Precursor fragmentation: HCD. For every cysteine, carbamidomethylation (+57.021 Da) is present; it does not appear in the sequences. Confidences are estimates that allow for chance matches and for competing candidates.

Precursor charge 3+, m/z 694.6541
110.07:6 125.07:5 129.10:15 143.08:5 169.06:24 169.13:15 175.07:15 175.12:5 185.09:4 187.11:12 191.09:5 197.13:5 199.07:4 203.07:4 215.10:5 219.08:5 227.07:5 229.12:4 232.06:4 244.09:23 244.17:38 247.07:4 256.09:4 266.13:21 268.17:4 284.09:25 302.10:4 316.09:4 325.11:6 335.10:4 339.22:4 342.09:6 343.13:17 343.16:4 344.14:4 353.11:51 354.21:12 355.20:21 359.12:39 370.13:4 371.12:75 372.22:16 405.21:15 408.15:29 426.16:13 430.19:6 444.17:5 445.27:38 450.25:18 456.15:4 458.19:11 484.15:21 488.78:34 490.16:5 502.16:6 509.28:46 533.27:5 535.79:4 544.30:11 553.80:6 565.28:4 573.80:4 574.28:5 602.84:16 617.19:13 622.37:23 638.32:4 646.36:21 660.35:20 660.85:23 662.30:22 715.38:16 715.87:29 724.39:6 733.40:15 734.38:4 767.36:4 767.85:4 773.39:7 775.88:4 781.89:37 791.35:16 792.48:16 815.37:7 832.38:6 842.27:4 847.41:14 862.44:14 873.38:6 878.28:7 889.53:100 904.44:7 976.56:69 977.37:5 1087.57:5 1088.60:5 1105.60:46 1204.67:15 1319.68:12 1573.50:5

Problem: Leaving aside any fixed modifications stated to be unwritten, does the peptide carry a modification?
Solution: Negative.

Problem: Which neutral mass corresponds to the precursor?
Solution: 2080.940 Da, found by subtracting 1.00728 from the m/z and multiplying the difference by 3.

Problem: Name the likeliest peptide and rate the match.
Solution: EGDSMDQDVESPVAIHQPK 0.99

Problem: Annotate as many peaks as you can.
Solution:
mz,ion
110.07,immonium H
129.10,y1-H2O
169.06,b2-H2O
169.13,internal-PV-CO
175.07,internal-DS-CO
185.09,internal-SP
187.11,internal-DV-CO
191.09,internal-SM-CO
197.13,internal-PV
203.07,internal-DS
215.10,internal-DV
219.08,internal-SM
229.12,internal-VE
244.09,internal-DQ
244.17,y2
247.07,internal-MD
266.13,internal-HQ
268.17,internal-PVA
284.09,b3-H2O
302.10,b3
343.16,internal-QDV
344.14,internal-DVE
354.21,y3-H2O
355.20,y3-NH3
359.12,internal-DQD
371.12,b4-H2O
372.22,y3
445.27,y8++
450.25,internal-AIHQ
458.19,internal-DQDV
488.78,y9++
490.16,internal-MDQD
502.16,b5-H2O
509.28,y4
544.30,y10-H2O++
602.84,y11++
617.19,b6-H2O
622.37,y5
646.36,internal-PVAIHQ
660.35,y12++
660.85,y12++ M+1
715.38,y13-H2O++
715.87,y13-NH3++
724.39,y13++
773.39,y14-NH3++
781.89,y14++
792.48,y7
847.41,y15++
878.28,b8
889.53,y8
976.56,y9
1105.60,y10
1204.67,y11

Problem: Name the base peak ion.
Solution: You are looking at y8 at m/z 889.53, which corresponds to the last 8 residues (PVAIHQPK), charge 1+.

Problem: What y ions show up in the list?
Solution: y2, y3, y4, y5, y7, y8, y9, y10, y11, y12, y13, y14 and y15.

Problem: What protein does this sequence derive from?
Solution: G protein-activated inward rectifier potassium channel 2 (KCNJ6, P48051), residues 13 to 31.